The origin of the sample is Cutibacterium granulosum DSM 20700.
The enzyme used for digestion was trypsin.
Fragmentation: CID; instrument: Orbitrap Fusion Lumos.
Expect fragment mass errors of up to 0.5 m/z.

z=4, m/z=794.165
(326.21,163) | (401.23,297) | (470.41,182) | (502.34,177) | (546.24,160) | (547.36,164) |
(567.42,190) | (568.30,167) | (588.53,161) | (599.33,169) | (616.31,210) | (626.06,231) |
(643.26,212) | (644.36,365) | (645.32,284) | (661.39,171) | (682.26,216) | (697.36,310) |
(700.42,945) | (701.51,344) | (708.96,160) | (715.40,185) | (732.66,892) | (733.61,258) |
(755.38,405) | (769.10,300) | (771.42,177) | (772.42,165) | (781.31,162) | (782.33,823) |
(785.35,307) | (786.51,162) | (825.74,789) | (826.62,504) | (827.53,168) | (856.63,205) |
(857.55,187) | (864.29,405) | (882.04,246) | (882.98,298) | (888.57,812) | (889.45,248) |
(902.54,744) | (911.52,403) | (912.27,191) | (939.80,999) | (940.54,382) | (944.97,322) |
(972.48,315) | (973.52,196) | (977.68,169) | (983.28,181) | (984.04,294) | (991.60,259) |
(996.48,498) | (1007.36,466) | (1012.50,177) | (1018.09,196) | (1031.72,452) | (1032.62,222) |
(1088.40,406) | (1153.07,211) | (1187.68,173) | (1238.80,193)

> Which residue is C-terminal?
Arginine [R].

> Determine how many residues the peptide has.
32 residues in total.

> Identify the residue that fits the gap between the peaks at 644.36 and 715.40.
Observed difference: 71.04. Matching residue: alanine (A). Residue mass: 71.04.

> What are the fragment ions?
[(644.36, "y_6"), (715.40, "y_7"), (626.06, "y_12²⁺"), (661.39, "y_13²⁺"), (732.66, "y_15²⁺"), (825.74, "y_17²⁺"), (882.04, "y_18²⁺"), (588.53, "y_18³⁺"), (939.80, "y_19²⁺"), (996.48, "y_20²⁺"), (1031.72, "y_21²⁺"), (1088.40, "y_22²⁺"), (1153.07, "y_23²⁺"), (769.10, "y_23³⁺"), (1238.80, "y_25²⁺"), (902.54, "y_27³⁺"), (944.97, "y_28³⁺"), (470.41, "b_5"), (781.31, "b_8-H2O"), (771.42, "a_8"), (782.33, "y_16²⁺ or b_8-NH3")]

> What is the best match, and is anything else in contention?
* GVANQDLTAELALDLSVAAAHVLGEAGAFGHR 99%

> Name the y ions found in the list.
y6, y7, y12, y13, y15, y17, y18, y19, y20, y21, y22, y23, y25, y27 and y28.

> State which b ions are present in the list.
b5.

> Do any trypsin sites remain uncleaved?
None.